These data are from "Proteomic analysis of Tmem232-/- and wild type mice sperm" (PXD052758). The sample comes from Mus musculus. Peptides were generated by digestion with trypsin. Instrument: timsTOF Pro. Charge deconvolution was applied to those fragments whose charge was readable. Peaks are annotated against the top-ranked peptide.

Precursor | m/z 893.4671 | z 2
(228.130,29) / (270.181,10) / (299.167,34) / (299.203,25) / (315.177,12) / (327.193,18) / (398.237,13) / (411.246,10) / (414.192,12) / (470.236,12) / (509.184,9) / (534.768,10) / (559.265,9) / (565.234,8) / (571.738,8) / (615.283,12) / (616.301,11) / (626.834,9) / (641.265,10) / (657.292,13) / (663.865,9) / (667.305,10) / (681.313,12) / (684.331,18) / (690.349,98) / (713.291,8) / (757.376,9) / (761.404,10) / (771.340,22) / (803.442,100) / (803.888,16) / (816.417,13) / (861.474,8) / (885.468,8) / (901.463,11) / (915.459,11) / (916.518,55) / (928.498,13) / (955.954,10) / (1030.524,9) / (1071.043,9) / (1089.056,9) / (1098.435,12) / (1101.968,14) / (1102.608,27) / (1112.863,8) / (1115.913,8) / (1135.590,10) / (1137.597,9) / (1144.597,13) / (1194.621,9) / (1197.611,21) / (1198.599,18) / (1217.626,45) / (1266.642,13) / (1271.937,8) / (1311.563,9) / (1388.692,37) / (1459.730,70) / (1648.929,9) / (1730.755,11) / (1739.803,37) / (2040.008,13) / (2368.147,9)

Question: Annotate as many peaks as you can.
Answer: {"690.349": "y5", "803.442": "y6 +I", "916.518": "y7 +I", "1102.608": "y8 +W", "1217.626": "y9 +D", "1388.692": "y11 +GN", "1459.730": "y12 +A", "228.130": "b3 +VGA", "398.237": "b5 +VA", "684.331": "b8 +GND", "667.305": "b8-NH3"}

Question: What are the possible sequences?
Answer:
#1 VGAVAGNDWIIWDITR, near certain

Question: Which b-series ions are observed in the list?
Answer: b3, b5 and b8.

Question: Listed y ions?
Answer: y5, y6, y7, y8, y9, y11 and y12.

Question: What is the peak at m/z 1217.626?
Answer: You are looking at y9 at m/z 1217.626, which corresponds to the last 9 residues (DWIIWDITR), charge 1+.